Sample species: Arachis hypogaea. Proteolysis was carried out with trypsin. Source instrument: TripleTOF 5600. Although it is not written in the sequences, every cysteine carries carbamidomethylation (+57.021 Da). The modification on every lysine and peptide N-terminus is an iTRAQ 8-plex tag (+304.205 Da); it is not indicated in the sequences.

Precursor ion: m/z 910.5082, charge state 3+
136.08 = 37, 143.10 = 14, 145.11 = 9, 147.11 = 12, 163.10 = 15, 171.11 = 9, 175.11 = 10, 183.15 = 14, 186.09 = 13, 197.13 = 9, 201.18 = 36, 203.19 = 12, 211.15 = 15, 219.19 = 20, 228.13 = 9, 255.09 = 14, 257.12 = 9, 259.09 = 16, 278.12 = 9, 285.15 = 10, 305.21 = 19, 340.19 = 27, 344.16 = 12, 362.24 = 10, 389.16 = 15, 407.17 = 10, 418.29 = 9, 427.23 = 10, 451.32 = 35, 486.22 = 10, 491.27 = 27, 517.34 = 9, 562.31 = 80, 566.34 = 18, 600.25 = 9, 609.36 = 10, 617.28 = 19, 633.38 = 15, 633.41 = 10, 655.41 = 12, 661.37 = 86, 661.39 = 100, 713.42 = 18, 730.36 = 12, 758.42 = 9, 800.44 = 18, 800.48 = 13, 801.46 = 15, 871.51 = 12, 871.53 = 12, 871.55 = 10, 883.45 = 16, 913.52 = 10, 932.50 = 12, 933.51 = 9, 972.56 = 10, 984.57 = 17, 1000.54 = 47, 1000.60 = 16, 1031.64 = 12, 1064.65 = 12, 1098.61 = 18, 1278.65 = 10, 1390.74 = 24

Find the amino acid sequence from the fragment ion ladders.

The precursor ion at m/z 910.5082 carries charge 3+, so its neutral mass is 2728.503 Da.

We read the y series from the C-terminus, starting from water plus a proton (19.018):
y1 451.32: +432.30 = K(+304.21)
y2 566.34: +115.02 = D
y3 713.42: +147.08 = F
y4 800.44: +87.02 = S
y5 913.52: +113.08 = L/I
y6 984.57: +71.05 = A
y7 1098.61: +114.04 = N
From the last y ion to the whole peptide (MH+): 1630.90 = a gap that this step does not resolve

Series: b; read from: N-terminus; start: a proton (1.007):
b1 362.24: +361.23 = G with the terminal +304.21
b2 491.27: +129.03 = E
b3 562.31: +71.04 = A
b4 661.39: +99.08 = V
b5 758.42: +97.03 = P
b7 1000.54: +242.12 = a gap that could be E + L/I, or N + Q
b? 1390.74: +390.20 = a gap that this step does not resolve

b 1390.74 plus y 1098.61 differs from the neutral mass plus two protons by 241.17 = a gap that this step does not resolve

Reading, N- to C-terminus: GEAVP[242.12 Da][390.20 Da][241.17 Da]NALSFDK (unresolved stretches are given as masses). L = Leu or Ile.

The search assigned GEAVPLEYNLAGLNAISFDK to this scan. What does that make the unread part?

242.12: LE, 242.127 by calculation
390.20: YNL, 390.190 by calculation
241.17: AGL, 241.143 by calculation
Whole peptide: calculated 2728.490 Da, measured 2728.503.

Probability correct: 99%
Explained peaks: imm Y (136.08); AV internal (171.11); NL internal (228.13); GLN internal (285.15); b1 (362.24); y1 (451.32); b2 (491.27); b3 (562.31); y2 (566.34); a4 (633.38); y10-H2O++ (661.37); b4 (661.39); y3 (713.42); b5 (758.42); y4 (800.44); b6 (871.53); y5 (913.52); a7 (972.56); y6 (984.57); b7 (1000.54); y7 (1098.61); b10 (1390.74)